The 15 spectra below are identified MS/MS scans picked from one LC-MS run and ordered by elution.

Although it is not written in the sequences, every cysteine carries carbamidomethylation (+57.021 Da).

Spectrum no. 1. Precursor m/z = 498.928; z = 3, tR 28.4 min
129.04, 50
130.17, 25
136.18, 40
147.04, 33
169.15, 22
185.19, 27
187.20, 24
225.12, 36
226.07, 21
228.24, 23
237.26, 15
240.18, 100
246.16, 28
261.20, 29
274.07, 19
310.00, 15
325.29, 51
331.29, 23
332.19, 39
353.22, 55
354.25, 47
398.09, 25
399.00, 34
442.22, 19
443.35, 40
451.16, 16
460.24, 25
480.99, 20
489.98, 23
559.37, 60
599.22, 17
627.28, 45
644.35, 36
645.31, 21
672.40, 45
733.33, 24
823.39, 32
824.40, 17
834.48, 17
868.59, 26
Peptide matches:
* SWSHEPVLVQANK (confidence 0.99)
Fragment ions:
129.04	y1-H2O+
147.04	y1+
246.16	a2+
261.20	y2+
274.07	b2+
332.19	y3+
442.22	y4-H2O+
460.24	y4+
559.37	y5+
627.28	b5+
672.40	y6+
823.39	b7+
824.40	b7+ iso1
868.59	y8+

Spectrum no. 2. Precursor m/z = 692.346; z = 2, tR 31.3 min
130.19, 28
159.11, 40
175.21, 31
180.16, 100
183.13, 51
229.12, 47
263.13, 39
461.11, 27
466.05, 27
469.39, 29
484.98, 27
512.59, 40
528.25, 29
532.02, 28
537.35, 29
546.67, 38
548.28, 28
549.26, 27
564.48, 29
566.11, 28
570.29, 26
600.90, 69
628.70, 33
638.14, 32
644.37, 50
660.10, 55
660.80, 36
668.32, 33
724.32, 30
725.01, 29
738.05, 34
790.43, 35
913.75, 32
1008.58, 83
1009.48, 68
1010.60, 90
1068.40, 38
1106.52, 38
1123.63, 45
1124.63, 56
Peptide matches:
* IM[Oxidation]DPSYLSQVSK (confidence 0.90)
Fragment ions:
130.19	y1-NH3+
461.11	y4+
548.28	y5+
1008.58	y9+
1123.63	y10+

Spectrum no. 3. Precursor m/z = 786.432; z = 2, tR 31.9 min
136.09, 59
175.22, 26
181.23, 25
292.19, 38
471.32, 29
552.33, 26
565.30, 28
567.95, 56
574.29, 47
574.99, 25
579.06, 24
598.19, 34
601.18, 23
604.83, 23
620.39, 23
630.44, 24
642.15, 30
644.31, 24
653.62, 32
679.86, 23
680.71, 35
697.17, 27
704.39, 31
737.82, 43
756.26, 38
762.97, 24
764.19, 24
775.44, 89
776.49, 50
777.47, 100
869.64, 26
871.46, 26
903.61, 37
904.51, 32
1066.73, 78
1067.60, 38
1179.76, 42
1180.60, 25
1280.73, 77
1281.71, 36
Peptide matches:
* YQTLYQPLYVKR (confidence 0.99)
Fragment ions:
175.22	y1+
292.19	b2+
565.30	y4+
775.44	y6+
776.49	y6+ iso1
777.47	prec-H2O++
903.61	y7+
1066.73	y8+
1067.60	y8+ iso1
1179.76	y9+
1180.60	y9+ iso1
1280.73	y10+
1281.71	y10+ iso1

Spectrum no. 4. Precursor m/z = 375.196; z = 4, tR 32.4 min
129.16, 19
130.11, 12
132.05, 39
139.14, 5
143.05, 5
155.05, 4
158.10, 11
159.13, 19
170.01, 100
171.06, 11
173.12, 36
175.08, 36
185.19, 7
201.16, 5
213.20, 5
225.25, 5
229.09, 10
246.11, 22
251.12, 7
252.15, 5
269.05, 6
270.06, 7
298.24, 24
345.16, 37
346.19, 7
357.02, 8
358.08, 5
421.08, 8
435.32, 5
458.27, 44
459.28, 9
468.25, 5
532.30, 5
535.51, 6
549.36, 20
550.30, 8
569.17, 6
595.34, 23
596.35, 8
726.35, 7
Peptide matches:
* WKLDDNMHLVAR (confidence 0.98)
Fragment ions:
158.10	y1-NH3+ or b2++
159.13	imm W
173.12	y3++
175.08	y1+
229.09	y2-NH3+
246.11	y2+
298.24	y5++ or b2-NH3+
345.16	y3+
421.08	y7++
458.27	y4+
459.28	y4+ iso1
595.34	y5+
596.35	y5+ iso1
726.35	y6+

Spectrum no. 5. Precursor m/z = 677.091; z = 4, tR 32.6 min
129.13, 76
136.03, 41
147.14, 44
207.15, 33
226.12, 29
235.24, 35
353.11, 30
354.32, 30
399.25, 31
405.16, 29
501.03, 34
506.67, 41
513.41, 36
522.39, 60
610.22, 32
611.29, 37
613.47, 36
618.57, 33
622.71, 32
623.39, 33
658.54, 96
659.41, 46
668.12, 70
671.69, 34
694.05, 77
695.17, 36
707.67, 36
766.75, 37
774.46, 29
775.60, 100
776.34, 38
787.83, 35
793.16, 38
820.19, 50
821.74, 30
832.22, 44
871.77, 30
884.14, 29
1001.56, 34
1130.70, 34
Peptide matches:
* QNQKDTAEQIYAANENLQEKLEK (confidence 0.90)
Fragment ions:
129.13	y1-H2O+
136.03	imm Y
147.14	y1+
226.12	b2-NH3+
353.11	b3-H2O+
522.39	b9++
658.54	y11++
694.05	y12++
774.46	y6+
775.60	y13++
821.74	y21+++
832.22	y14++
1001.56	y8+
1130.70	y9+

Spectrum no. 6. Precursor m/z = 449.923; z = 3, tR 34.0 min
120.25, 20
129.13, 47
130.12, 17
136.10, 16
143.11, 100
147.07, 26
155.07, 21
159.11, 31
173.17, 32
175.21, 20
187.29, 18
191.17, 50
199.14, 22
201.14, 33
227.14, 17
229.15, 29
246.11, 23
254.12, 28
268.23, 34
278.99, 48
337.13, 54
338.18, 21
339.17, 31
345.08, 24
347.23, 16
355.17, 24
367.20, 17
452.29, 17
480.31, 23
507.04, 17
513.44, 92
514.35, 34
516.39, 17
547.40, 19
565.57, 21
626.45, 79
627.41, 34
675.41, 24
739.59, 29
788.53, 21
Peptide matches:
* SMVELLKVETAK (confidence 0.90)
Fragment ions:
129.13	y1-H2O+
147.07	y1+
191.17	a2+
201.14	b2-H2O+ or y2-NH3+
337.13	b6++
547.40	y5+
565.57	y10++
675.41	y6+
788.53	y7+

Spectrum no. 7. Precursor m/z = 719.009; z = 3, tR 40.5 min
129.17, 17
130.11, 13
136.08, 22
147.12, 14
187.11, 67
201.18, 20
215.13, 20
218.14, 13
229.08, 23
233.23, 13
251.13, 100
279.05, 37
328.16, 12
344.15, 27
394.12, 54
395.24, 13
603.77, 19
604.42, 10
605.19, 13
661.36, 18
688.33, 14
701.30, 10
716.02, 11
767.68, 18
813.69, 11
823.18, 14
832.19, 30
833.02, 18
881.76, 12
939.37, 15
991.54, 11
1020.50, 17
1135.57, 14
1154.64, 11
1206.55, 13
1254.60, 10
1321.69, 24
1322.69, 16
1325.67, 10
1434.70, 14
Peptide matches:
* DYDVEVLDADSVKVEEMAK (confidence 0.99)
Fragment ions:
129.17	y1-H2O+
136.08	imm Y
147.12	y1+
201.18	y2-NH3+
218.14	y2+
251.13	a2+
279.05	b2+
394.12	b3+
395.24	b3+ iso1
603.77	y11++
661.36	y12++ or b12++
688.33	y6-H2O+
767.68	y14++
832.19	y15++
881.76	y16++
939.37	y17++
1020.50	y9+ or b9+
1135.57	y10+ or b10+
1206.55	y11+
1321.69	y12+ or b12+
1434.70	y13+

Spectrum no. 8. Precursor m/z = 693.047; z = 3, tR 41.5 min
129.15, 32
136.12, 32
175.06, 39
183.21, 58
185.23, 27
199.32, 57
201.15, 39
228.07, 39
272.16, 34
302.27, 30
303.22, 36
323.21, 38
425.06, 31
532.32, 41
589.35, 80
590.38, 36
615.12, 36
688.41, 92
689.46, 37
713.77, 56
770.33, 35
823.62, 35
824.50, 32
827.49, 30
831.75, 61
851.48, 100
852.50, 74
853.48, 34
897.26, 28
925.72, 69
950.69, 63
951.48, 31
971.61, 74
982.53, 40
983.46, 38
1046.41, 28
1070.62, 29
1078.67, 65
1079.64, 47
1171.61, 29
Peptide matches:
* LNGMLLNDKQVYVGPFLR (confidence 0.99)
Protein match: Polyadenylate-binding protein 2 (PAB2, P42731)
Protein positions: 184-201
Species: Arabidopsis thaliana
Fragment ions:
136.12	imm Y
175.06	y1+
228.07	b2+
532.32	y4+
589.35	y5+
590.38	y5+ iso1
688.41	y6+
689.46	y6+ iso1
831.75	y14++
851.48	y7+
897.26	y15++
925.72	y16++
950.69	y8+
982.53	y17++
1078.67	y9+
1079.64	y9+ iso1

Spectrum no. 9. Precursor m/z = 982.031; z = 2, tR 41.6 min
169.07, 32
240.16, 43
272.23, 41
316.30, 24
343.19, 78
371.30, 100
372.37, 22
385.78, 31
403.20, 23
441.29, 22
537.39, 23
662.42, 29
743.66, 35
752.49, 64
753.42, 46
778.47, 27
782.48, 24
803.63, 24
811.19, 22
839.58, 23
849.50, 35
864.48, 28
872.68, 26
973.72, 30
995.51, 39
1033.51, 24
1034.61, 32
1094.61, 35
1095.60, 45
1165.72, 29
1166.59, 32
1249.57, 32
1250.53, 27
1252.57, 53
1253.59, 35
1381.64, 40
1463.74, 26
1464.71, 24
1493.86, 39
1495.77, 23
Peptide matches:
* VTGLVLQSAVNEPTLYMK (confidence 0.90)
Fragment ions:
240.16	b3-H2O+
371.30	b4+
372.37	b4+ iso1
441.29	y3+
537.39	y4-NH3+
752.49	y6+
864.48	y7-NH3+
995.51	y8+
1094.61	y9+
1165.72	y10+
1252.57	y11+
1253.59	y11+ iso1
1493.86	y13+

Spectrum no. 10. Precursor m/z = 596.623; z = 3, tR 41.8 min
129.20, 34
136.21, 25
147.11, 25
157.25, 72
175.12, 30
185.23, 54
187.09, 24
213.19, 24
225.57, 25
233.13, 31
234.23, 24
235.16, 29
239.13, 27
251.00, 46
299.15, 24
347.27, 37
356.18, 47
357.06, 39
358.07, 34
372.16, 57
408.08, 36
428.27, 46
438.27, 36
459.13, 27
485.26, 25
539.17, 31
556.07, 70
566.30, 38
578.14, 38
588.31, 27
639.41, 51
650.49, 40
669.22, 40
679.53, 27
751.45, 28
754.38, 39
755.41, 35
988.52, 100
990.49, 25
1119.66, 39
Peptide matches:
* AINEQIMSFDYEISK (confidence 0.99)
Protein match: At1g13730 (At1g13730, Q9LMX6)
Protein positions: 61-75
Species: Arabidopsis thaliana
Fragment ions:
129.20	y1-H2O+
136.21	imm Y
147.11	y1+
157.25	a2+
185.23	b2+
234.23	y2+
239.13	y4++
299.15	b3+
347.27	y3+
428.27	b4+
566.30	b10-H2O++
639.41	y5+
754.38	y6+
988.52	y8+
1119.66	y9+

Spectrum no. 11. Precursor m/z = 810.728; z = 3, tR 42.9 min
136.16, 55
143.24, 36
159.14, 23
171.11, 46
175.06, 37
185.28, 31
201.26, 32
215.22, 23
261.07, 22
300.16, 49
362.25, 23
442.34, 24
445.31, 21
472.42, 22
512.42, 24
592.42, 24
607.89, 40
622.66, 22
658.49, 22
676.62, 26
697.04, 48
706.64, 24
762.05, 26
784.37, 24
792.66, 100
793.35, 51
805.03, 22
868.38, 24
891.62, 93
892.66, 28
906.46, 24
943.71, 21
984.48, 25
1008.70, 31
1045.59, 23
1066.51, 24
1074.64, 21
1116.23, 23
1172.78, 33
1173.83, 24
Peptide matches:
* GLEYWPTPMEETKYLVGSSSR (confidence 0.90)
Fragment ions:
136.16	imm Y
143.24	a2+
159.14	imm W
171.11	b2+
175.06	y1+
300.16	b3+
445.31	b4-H2O+
592.42	y6+
658.49	b11-H2O++
792.66	y14++
805.03	prec-H2O+++
868.38	y8+
891.62	y16++
984.48	y17++
1066.51	y18++

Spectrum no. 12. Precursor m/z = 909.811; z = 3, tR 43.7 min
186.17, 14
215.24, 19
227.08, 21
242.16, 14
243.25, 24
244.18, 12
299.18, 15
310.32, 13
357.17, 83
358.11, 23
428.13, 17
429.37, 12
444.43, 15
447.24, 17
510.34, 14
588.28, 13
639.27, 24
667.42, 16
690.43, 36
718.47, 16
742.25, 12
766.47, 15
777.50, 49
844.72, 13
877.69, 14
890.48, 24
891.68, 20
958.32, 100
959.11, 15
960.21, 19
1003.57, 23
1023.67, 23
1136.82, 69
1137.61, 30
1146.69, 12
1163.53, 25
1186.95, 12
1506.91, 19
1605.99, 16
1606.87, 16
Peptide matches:
* IENVPEMPLVVSDSAEAVEKTSAAIK (confidence 0.90)
Fragment ions:
215.24	a2+
243.25	b2+
357.17	b3+
358.11	b3+ iso1
639.27	y19+++
718.47	y7+
958.32	y19++
1023.67	b9+ or y20++
1136.82	y22++
1146.69	y11+
1163.53	b22++
1506.91	y15+
1605.99	y16+
1606.87	y16+ iso1

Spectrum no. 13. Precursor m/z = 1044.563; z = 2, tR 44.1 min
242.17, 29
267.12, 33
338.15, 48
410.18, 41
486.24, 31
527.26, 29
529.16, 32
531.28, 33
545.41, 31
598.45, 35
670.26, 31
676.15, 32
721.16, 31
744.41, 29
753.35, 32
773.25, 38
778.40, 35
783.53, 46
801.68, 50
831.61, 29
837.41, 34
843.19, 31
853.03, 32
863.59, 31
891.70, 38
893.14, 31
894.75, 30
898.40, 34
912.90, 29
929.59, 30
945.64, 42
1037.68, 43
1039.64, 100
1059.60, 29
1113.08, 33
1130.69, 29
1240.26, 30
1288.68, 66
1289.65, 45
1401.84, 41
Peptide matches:
* TADASVAAISAADTASGVGVLLK (confidence 0.90)
Fragment ions:
242.17	y2-H2O+
527.26	b6-H2O+
529.16	y5+
545.41	b6+
1059.60	y11+
1130.69	y12+
1288.68	y14+
1289.65	y14+ iso1
1401.84	y15+

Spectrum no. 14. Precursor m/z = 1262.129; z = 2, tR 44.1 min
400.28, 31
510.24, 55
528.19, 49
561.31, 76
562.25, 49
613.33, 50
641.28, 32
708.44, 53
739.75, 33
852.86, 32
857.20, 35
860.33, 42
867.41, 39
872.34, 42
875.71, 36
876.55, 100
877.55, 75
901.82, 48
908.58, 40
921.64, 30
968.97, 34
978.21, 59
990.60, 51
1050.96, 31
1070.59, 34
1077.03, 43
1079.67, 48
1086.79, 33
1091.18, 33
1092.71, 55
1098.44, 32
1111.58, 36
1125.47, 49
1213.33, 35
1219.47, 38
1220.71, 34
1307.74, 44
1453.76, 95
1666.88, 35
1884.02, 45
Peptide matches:
* SPQSQITDNVFSQTNPAFSSVLR (confidence 0.98)
Fragment ions:
400.28	b4+
510.24	b5-H2O+
528.19	b5+
561.31	y5+
613.33	a6+
641.28	b6+
708.44	y6+
876.55	y8+
990.60	y9+
1070.59	b10+
1219.47	y11+
1453.76	y13+
1666.88	y15+

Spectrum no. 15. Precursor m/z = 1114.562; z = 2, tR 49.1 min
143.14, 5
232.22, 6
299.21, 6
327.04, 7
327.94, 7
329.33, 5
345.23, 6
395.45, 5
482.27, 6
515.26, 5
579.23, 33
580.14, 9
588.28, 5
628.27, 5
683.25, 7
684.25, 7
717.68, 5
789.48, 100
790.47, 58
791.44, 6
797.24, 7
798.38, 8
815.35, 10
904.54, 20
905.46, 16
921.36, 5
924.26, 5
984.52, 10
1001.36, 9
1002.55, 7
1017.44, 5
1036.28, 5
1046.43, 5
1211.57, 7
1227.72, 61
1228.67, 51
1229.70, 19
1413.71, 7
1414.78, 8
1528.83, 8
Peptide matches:
* AVQDTWNWPLIDPLPSYGR (confidence 0.99)
Fragment ions:
143.14	a2+
232.22	y2+
299.21	b3+
482.27	y4+
515.26	b5+
579.23	y5+
580.14	y5+ iso1
683.25	b6-H2O+
684.25	b6-NH3+
789.48	y7+
790.47	y7+ iso1
797.24	b7-H2O+
798.38	b7-NH3+
815.35	b7+
904.54	y8+
984.52	b8-NH3+
1001.36	b8+
1002.55	b8+ iso1
1017.44	y9+
1211.57	b10+
1227.72	y11+
1228.67	y11+ iso1
1413.71	y12+

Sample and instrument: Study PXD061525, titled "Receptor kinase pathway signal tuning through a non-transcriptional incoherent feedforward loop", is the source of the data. In terms of species, the sample is from Arabidopsis thaliana. The study asks how CLE45 peptide signalling through the receptor kinase BAM3 regulates its downstream effector MAKR5 in Arabidopsis vascular development. MAKR5-GFP was immunoprecipitated from wild-type or bam3-2 backgrounds after mock or CLE45 treatment in three experiments (roots, seedlings, VISUAL-assay cotyledons). Interactors and MAKR5 phosphorylation were analysed by LC-MS/MS. Sample details: treatment: CLE45 peptide; material: seedlings; dose: 20 nM; time: 2 h treatment; extract: anti-GFP immunoprecipitate, MAKR5 gel band 60-100 kDa. Enzymatic digestion was performed using trypsin. MS used: Orbitrap Fusion. MS2 resolution: low (0.5 m/z tolerance).